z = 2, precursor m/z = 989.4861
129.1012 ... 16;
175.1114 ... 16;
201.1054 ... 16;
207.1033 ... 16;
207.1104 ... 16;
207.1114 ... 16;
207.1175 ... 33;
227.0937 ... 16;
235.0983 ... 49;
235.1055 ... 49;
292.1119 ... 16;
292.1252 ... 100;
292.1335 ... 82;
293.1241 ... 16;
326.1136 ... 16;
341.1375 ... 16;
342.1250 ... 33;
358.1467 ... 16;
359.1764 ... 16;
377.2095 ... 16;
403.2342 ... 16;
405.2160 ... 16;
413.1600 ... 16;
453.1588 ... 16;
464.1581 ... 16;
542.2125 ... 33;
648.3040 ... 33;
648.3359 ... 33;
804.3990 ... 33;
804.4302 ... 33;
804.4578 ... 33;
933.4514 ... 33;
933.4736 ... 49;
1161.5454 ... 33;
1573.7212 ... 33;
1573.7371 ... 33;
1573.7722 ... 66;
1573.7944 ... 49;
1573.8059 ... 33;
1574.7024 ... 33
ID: SFGLPEDAEVEGVSASLDR
Conf.: fairly high, 90%
PTMs: none
Molecular formula: C84H132N22O33
Share of listed intensity explained: 31%
Stretches of unproven order: S1-F2, P5-V10, G12-V13, S14-S16, L17-R19
Fragment annotation:
129.1012 ... 16 unknown;
175.1114 ... 16 unknown;
201.1054 ... 16 unknown;
207.1033 ... 16 unknown;
207.1104 ... 16 unknown;
207.1114 ... 16 a2;
207.1175 ... 33 unknown;
227.0937 ... 16 unknown;
235.0983 ... 49 unknown;
235.1055 ... 49 b2;
292.1119 ... 16 unknown;
292.1252 ... 100 b3;
292.1335 ... 82 unknown;
293.1241 ... 16 unknown;
326.1136 ... 16 unknown;
341.1375 ... 16 unknown;
342.1250 ... 33 unknown;
358.1467 ... 16 unknown;
359.1764 ... 16 unknown;
377.2095 ... 16 unknown;
403.2342 ... 16 y3;
405.2160 ... 16 b4;
413.1600 ... 16 unknown;
453.1588 ... 16 unknown;
464.1581 ... 16 unknown;
542.2125 ... 33 internal-PEDAE;
648.3040 ... 33 unknown;
648.3359 ... 33 y6;
804.3990 ... 33 unknown;
804.4302 ... 33 y8;
804.4578 ... 33 unknown;
933.4514 ... 33 unknown;
933.4736 ... 49 y9;
1161.5454 ... 33 unknown;
1573.7212 ... 33 unknown;
1573.7371 ... 33 y15;
1573.7722 ... 66 unknown;
1573.7944 ... 49 unknown;
1573.8059 ... 33 unknown;
1574.7024 ... 33 unknown

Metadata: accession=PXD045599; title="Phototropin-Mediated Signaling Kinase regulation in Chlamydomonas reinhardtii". Sample from Chlamydomonas reinhardtii. The protease used was trypsin. The instrument was TripleTOF 5600.